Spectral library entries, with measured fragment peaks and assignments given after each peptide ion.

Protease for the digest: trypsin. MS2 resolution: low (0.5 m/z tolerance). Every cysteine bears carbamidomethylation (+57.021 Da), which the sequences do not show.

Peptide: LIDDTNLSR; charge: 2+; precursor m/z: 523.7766
933.4 : 22 y8+;
875.5 : 69;
821.3 : 79;
820.9 : 22;
820.4 : 999 y7+;
819.4 : 20;
818.4 : 32;
802.3 : 24 y7-H2O+;
785.4 : 24 b7+;
762.4 : 30;
743.4 : 24;
716.4 : 23;
715.5 : 122;
705.3 : 76 y6+;
684.9 : 40;
677.3 : 27;
658.4 : 49;
590.3 : 47 y5+;
545.4 : 22;
529.4 : 21;
517.6 : 23;
517.3 : 81;
516.9 : 129;
515.3 : 112;
514.8 : 308 p-H2O++;
514.3 : 396;
513.8 : 129;
512.2 : 22;
511.8 : 28;
511.3 : 79;
510.9 : 43;
506.2 : 79;
505.8 : 58;
505.2 : 190;
502.4 : 25;
501.3 : 22;
498.7 : 25;
498.2 : 31;
496.8 : 21;
496.3 : 30;
489.3 : 57 y4+;
488.2 : 25;
487.8 : 36;
487.3 : 27;
479.3 : 34;
467.2 : 34;
457.2 : 24 b4+;
449.2 : 28;
447.2 : 21;
438.7 : 27;
438.2 : 156;
429.8 : 21;
417.2 : 25;
416.3 : 24;
414.2 : 24;
400.2 : 22;
375.2 : 23 y3+;
371.0 : 21;
342.2 : 38 b3+;
303.2 : 21;
262.1 : 35 y2+;
227.2 : 129 b2+;
199.2 : 163 a2+;
175.1 : 27 y1+
Certainty: 99%

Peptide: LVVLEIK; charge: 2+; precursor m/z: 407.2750
700.4 : 29 y6+;
667.4 : 19 b6+;
602.4 : 115;
601.9 : 15;
601.4 : 999 y5+;
586.4 : 26;
554.3 : 21 b5+;
536.3 : 41 b5-H2O+;
503.4 : 10 y4+ 13C;
502.3 : 83 y4+;
481.3 : 10;
398.7 : 15;
398.2 : 87 p-H2O++;
397.7 : 19;
397.3 : 15;
390.2 : 17 y3+ 13C;
389.2 : 73 y3+;
388.2 : 67;
334.2 : 15;
312.2 : 17;
277.1 : 10;
267.2 : 10;
260.2 : 31 y2+;
249.2 : 22;
213.2 : 187 b2+;
212.7 : 11;
186.1 : 10;
185.1 : 162 a2+
Certainty: 99%

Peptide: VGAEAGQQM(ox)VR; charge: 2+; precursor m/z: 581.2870
1005.5 : 32 y9+;
987.4 : 189 b10+;
934.5 : 102 y8+;
888.4 : 63 b9+;
806.4 : 33 y7+ 13C;
805.4 : 646 y7+;
741.4 : 80 b8+;
736.5 : 30;
735.3 : 43;
734.8 : 32;
734.3 : 999 y6+;
677.4 : 183 y5+;
613.3 : 84 b7+;
596.3 : 77 b7-NH3+;
595.3 : 29 b7-H2O+;
575.0 : 42;
574.5 : 130;
573.8 : 32;
573.3 : 47;
572.8 : 245;
572.3 : 398 p-H2O++;
571.8 : 216;
571.4 : 36;
571.0 : 36;
570.0 : 31;
569.2 : 76;
568.5 : 57;
567.2 : 40;
566.6 : 34;
563.8 : 32;
563.2 : 74;
562.7 : 47;
555.1 : 31;
554.6 : 29;
554.2 : 29;
553.7 : 56;
550.2 : 42;
549.7 : 62;
549.3 : 463 y4+;
547.5 : 43;
546.1 : 28;
545.5 : 58;
540.8 : 80;
540.4 : 28;
531.8 : 127 y10++;
503.2 : 172 y9++;
485.3 : 47 b6+;
467.7 : 42 y8++;
467.3 : 42 b6-H2O+;
458.8 : 29;
428.2 : 132 b5+;
421.2 : 157 y3+;
410.2 : 40 b5-H2O+;
403.2 : 49;
400.2 : 57 a5+;
383.2 : 62;
357.2 : 129 b4+;
339.1 : 93 b4-H2O+;
329.1 : 102 a4+;
294.1 : 47;
274.2 : 56 y2+;
228.1 : 41 b3+;
201.1 : 33;
175.1 : 42 y1+
Certainty: 99%

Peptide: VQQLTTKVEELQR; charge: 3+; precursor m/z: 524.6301
819.5 : 71;
786.5 : 49;
773.4 : 27 y6+;
736.9 : 80;
728.9 : 24;
728.4 : 74;
720.4 : 51;
703.3 : 91;
674.3 : 106;
673.4 : 239;
672.9 : 999 y11++;
664.9 : 55;
664.4 : 199;
663.9 : 118 y11-H2O++;
655.8 : 32;
655.3 : 32;
627.4 : 35;
621.3 : 30;
615.9 : 43;
615.4 : 36;
614.8 : 125;
609.4 : 36;
608.9 : 200 y10++;
557.3 : 45;
552.8 : 24;
552.3 : 117 y9++ or b5-H2O+;
545.3 : 55 y4+;
518.5 : 36;
518.0 : 206;
517.4 : 29;
516.9 : 34;
515.8 : 29;
515.3 : 153;
514.8 : 238;
514.4 : 58;
513.7 : 37;
513.3 : 50;
513.0 : 101;
512.6 : 45;
512.2 : 86;
511.9 : 131;
509.2 : 24;
508.1 : 23;
507.3 : 40;
506.8 : 27;
506.2 : 98;
505.8 : 38;
503.7 : 25;
502.9 : 28;
502.2 : 24;
501.8 : 51;
498.1 : 29;
492.0 : 25;
491.6 : 34;
485.9 : 23;
485.5 : 27;
469.3 : 31 b4+;
451.3 : 32;
449.8 : 40;
443.2 : 29;
416.3 : 34 y3+;
356.2 : 43 b3+;
228.1 : 124 b2+;
211.1 : 46
Certainty: 99%

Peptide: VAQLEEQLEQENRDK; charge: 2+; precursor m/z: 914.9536
1682.8 : 252 b14+;
1530.7 : 265 y12+;
1417.6 : 393 y11+;
1289.6 : 137 y10+ 13C;
1288.5 : 457 y10+;
1267.6 : 230;
1266.6 : 341;
1265.6 : 230;
1159.5 : 256 y9+;
1142.5 : 192 y9-NH3+;
1141.4 : 128;
1041.4 : 120 b9+ 13C;
1040.4 : 158 b9+;
1031.5 : 333 y8+;
906.4 : 542;
905.9 : 465;
905.3 : 999;
904.9 : 628;
903.2 : 205;
902.3 : 115;
902.0 : 137;
901.0 : 141;
900.4 : 145 y7-H2O+;
899.7 : 115;
897.4 : 619;
897.0 : 213;
896.5 : 824;
896.2 : 914;
894.4 : 145 b8-NH3+;
893.5 : 120 b8-H2O+;
887.9 : 120;
883.4 : 166;
882.3 : 397;
881.9 : 265;
879.7 : 115;
879.3 : 196;
878.4 : 132;
870.4 : 145;
865.4 : 201 y14++;
850.6 : 201;
850.1 : 137;
833.5 : 115;
833.0 : 124;
829.9 : 316 y13++;
821.4 : 341;
820.9 : 265;
812.8 : 132;
798.4 : 145 b7+;
790.3 : 188 y6+ 13C;
789.4 : 640 y6+;
772.4 : 286 y6-NH3+;
771.4 : 141 y6-H2O+;
765.9 : 256 y12++;
756.9 : 115;
729.4 : 273;
709.3 : 137 y11++;
688.0 : 115;
670.3 : 141 b6+;
661.3 : 350 y5+;
600.4 : 188;
575.3 : 209;
570.2 : 273;
532.3 : 418 y4+;
498.3 : 128
Certainty: 99%